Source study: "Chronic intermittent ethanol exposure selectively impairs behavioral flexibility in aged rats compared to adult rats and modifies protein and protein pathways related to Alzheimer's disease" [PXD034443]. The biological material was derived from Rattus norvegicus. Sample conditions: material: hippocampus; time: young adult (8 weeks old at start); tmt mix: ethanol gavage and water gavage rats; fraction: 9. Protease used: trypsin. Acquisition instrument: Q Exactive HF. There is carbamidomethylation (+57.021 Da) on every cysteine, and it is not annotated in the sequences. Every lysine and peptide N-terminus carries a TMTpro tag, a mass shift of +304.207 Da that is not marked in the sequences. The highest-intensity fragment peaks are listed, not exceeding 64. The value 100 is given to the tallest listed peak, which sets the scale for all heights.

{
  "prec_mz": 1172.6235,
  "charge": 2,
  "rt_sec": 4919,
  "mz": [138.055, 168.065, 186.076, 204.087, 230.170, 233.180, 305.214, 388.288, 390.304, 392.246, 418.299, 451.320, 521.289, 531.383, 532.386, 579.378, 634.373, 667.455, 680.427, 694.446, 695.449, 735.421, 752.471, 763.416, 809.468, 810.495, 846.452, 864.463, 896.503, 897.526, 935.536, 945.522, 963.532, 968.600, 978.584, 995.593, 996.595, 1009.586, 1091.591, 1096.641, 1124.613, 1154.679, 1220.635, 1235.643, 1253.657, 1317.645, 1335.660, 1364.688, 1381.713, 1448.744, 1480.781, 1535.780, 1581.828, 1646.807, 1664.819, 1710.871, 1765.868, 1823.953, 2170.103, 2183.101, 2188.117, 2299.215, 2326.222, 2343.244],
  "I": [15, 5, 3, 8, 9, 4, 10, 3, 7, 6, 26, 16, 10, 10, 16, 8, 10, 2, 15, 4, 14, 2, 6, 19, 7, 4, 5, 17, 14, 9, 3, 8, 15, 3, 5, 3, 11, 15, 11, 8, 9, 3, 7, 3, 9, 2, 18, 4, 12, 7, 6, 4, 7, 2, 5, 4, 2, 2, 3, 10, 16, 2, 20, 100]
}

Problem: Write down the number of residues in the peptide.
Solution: Residues: 15.

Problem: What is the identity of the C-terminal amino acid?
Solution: It is lysine (K).

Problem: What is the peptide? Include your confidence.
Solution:
1. SELETVQEDLSETQK [0.99]

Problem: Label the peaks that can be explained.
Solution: 763.42 (b4) | 1335.66 (b9) | 864.46 (b5) | 451.32 (y1) | 963.53 (b6) | 1009.59 (y6) | 680.43 (y3) | 896.50 (y5) | 1381.71 (y9) | 1091.59 (b7) | 634.37 (b3) | 521.29 (b2) | 305.21 (cleaved tag) | 1253.66 (y8) | 1124.61 (y7) | 579.38 (y2) | 945.52 (b6-H2O) | 1581.83 (y11) | 1220.64 (b8) | 809.47 (y4) | 1448.74 (b10) | 392.25 (b1) | 1480.78 (y10) | 846.45 (b5-H2O) | 1664.82 (b12) | 1364.69 (y9-NH3) | 1710.87 (y12) | 1535.78 (b11) | 935.54 (a6) | 1235.64 (y8-H2O) | 1646.81 (b12-H2O) | 735.42 (a4) | 1317.65 (b9-H2O) | 1823.95 (y13) | 1765.87 (b13)

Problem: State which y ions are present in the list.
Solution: y1, y2, y3, y4, y5, y6, y7, y8, y9, y10, y11, y12 and y13.

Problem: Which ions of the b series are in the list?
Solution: b1, b2, b3, b4, b5, b6, b7, b8, b9, b10, b11, b12 and b13.

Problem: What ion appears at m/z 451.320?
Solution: m/z 451.320 is y1: the last residue (K), charge 1+.

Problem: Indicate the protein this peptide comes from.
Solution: Golgin A3 (Golga3, D3ZLD5), residues 1326 to 1340.